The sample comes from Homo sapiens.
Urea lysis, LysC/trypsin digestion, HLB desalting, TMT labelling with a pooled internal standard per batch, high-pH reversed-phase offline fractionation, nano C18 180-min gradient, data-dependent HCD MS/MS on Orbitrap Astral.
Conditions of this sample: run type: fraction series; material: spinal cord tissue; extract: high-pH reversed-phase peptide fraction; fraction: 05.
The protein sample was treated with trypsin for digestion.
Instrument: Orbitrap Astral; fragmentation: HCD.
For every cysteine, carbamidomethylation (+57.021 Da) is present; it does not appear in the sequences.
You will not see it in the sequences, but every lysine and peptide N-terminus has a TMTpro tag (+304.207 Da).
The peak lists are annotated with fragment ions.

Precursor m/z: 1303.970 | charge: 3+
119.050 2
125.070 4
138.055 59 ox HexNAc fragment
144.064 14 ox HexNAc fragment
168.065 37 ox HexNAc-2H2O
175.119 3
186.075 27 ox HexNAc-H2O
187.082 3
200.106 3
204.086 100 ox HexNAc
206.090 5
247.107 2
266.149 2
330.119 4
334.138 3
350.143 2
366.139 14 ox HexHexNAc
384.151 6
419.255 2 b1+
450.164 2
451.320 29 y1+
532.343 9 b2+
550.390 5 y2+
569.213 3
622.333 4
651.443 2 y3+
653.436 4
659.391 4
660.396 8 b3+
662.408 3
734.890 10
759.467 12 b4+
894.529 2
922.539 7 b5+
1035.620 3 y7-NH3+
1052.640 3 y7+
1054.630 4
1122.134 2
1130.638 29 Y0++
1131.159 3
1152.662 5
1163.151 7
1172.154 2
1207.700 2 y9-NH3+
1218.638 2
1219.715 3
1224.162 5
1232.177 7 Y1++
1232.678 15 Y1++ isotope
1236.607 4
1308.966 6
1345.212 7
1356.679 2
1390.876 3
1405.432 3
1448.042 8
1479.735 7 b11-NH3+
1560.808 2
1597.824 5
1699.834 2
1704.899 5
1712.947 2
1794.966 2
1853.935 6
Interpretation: NLQVYNATSNSLTVK carrying about 1648 Da of N-glycan of unsettled composition, taking the precursor as the M+2 isotope peak - 0.90